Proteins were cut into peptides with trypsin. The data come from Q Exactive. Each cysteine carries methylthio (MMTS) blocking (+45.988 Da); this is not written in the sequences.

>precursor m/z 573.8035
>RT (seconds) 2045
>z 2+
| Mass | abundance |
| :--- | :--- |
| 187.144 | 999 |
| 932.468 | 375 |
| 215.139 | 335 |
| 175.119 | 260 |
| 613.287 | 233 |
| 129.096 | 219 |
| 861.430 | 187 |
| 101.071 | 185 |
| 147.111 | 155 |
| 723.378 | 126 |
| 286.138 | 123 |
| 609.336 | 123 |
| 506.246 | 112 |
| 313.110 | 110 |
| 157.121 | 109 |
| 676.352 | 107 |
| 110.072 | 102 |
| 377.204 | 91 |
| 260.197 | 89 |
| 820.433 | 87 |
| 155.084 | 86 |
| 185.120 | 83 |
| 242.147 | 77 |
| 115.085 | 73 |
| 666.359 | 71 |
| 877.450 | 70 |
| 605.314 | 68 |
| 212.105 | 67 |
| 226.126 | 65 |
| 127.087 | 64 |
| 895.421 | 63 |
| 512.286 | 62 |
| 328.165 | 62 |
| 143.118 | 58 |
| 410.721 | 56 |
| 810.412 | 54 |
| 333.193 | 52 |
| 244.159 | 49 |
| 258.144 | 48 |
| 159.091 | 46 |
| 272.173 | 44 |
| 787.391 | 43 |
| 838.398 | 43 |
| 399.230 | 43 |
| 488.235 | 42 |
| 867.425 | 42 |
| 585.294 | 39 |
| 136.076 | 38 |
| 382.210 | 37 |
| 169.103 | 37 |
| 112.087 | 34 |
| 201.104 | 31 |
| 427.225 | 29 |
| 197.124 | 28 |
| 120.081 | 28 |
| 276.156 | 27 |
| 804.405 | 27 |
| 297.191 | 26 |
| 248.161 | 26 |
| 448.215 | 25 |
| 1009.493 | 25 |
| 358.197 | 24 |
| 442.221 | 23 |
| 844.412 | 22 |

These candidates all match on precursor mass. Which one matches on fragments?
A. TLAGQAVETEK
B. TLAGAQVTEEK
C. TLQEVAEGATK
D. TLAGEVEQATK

A fits best. In terms of matched b and y ions, the counts are 10 for A, 8 for B, 5 for C and 6 for D.

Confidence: 99%
Assigned peaks: 101.071: Imm-Q; 147.111: y1; 187.144: a2; 215.139: b2; 258.144: y2-18; 276.156: y2; 377.204: y3; 488.235: y4-18; 506.246: y4; 605.314: y5; 676.352: y6; 804.405: y7; 844.412: y8-17; 861.430: y8; 932.468: y9